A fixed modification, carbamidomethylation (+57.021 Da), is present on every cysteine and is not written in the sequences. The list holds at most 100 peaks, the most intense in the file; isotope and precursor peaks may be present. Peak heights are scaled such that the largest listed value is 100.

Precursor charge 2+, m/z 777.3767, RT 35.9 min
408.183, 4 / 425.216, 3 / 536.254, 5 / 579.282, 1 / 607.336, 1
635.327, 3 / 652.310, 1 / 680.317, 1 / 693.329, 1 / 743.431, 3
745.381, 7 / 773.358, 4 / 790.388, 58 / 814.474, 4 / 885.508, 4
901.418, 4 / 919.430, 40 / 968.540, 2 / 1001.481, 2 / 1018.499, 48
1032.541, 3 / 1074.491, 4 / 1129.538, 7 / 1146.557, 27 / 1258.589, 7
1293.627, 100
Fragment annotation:
1293.63  y(10)
790.39  y(6)
1018.50  y(8)
919.43  y(7)
1146.56  y(9)
1129.54  y(9)-NH3
745.38  precursor-CH4SO 2+
536.25  b(4)
773.36  y(6)-NH3
901.42  y(7)-H2O
635.33  b(5)
1001.48  y(8)-NH3
693.33  y(5)
Match: LM(+15.99)FQVEPNQEFR
ID confidence: very strong
Alternative assignments: none
Modifications: oxidation on M2 | Chemical formula: C69H104N18O21S | Theoretical neutral mass: 1552.7344 Da | Error: +2.9 ppm | Matched intensity: 89% | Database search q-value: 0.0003 | Neutral mass: 1552.739 Da | Order taken from the database: L1-M2, N8-R12
Apparently also in the isolation window: YEDLM(+15.99)AAGIIDPTK, 2+, precursor 776.88. Ions: y(7) 743.43, y(8) 814.47, y(9) 885.51, y(10) 1032.54

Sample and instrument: Sample organism: Arabidopsis thaliana. The study asks how loss of ABC1 atypical kinases changes the protein composition of chloroplast plastoglobules and thylakoids in Arabidopsis. Wild type and null mutants abc1k1, abc1k3 and abc1k6 were grown on soil, and plastoglobule and thylakoid proteins were separated on two gels (biological replicates). Each lane was cut into gel slices and analysed by label-free LC-MS/MS. Conditions of this sample: strain: Col-0; time: 2.5 weeks growth; medium: soil, 16 hour photoperiod. Protease for the digest: trypsin. Measured on Q Exactive.